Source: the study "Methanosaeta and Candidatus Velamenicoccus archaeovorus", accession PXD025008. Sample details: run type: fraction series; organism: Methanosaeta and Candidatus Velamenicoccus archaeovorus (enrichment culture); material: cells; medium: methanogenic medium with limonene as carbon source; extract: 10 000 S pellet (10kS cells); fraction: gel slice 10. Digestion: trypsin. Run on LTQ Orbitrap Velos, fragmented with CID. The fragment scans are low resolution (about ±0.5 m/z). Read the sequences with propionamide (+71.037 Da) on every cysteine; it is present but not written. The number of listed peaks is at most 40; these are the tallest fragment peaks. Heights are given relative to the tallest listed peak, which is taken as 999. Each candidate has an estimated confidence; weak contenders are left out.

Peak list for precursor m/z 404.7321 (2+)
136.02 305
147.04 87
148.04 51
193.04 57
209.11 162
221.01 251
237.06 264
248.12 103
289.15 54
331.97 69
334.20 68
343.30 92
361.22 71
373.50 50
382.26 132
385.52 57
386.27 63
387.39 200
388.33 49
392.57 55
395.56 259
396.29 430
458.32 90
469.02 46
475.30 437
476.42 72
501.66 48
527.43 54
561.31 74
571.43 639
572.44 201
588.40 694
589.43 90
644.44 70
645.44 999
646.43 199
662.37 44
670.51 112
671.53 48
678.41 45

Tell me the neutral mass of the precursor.
Evaluating 2 × (m/z − 1.00728) gives 807.450 Da.

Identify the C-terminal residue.
Lysine, K.

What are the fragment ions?
147.04 -> y1, 248.12 -> y2, 361.22 -> y3, 475.30 -> y4, 588.40 -> y5, 645.44 -> y6, 221.01 -> b2, 334.20 -> b3, 561.31 -> b5, 662.37 -> b6, 343.30 -> y3-H2O, 458.32 -> y4-NH3, 644.44 -> b6-H2O, 193.04 -> a2, 395.56 -> precursor-H2O^2+, 476.42 -> y4 isotope, 589.43 -> y5 isotope, 646.43 -> y6 isotope

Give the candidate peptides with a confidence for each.
YGINLTK - 99%

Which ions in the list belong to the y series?
y1, y2, y3, y4, y5 and y6.

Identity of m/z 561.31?
Ion: b5. m/z: 561.31. Corresponds to the first 5 residues (YGINL), charge 1+.

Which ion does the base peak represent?
The identity of the m/z 645.44 peak is y6: the last 6 residues (GINLTK), charge 1+.

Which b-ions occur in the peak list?
b2, b3, b5 and b6.